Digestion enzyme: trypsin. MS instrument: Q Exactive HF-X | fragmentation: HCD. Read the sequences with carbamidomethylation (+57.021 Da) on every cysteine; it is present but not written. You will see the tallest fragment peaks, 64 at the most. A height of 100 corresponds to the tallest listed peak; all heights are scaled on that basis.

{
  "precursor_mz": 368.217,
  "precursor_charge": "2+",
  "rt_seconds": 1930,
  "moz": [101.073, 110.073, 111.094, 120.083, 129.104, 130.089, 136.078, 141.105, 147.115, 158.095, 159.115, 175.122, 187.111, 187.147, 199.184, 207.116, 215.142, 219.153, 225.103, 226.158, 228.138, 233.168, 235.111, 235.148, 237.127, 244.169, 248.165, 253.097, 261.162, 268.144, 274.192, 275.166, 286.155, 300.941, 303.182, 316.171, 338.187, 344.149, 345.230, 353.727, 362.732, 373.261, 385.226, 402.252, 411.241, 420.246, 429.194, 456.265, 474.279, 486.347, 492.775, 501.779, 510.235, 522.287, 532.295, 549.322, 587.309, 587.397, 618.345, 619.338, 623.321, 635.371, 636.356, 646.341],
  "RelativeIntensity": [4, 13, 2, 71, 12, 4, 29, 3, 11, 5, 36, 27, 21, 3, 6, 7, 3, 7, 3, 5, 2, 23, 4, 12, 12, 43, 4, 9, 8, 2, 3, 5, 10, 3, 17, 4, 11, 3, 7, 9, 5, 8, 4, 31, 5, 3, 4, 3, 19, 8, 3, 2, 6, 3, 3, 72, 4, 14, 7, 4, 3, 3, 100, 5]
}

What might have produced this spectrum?
1. VSFGGLR, 99%

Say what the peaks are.
ion	m/z
Imm-F	120.083
y1-17	158.095
a2	159.115
y1	175.122
b2	187.111
internal-SF-28	207.116
internal-GGL	228.138
internal-SF	235.111
y5(2+)	275.166
b3-18	316.171
y3	345.230
y4-17	385.226
y4	402.252
y5-17	532.295
y5	549.322
y6-18	618.345
y6	636.356

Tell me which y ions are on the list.
y1, y3, y4, y5 and y6.

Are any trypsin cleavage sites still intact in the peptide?
Missed sites: 0.

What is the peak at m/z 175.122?
Assignment for m/z 175.122: y1, i.e. the last residue (R), charge 1+.